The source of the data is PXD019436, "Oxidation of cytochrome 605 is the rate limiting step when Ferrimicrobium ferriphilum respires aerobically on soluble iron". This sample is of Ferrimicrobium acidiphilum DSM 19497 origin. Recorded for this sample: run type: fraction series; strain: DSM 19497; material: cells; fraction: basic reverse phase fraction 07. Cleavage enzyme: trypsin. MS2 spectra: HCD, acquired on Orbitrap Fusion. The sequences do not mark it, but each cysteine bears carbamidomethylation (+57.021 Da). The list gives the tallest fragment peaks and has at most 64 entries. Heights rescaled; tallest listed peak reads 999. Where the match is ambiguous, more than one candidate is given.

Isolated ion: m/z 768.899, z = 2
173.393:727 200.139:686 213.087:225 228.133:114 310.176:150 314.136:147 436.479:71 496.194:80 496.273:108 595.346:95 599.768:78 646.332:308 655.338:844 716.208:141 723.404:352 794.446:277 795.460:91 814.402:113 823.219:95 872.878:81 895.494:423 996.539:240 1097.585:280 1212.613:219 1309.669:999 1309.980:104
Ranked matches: no reliable match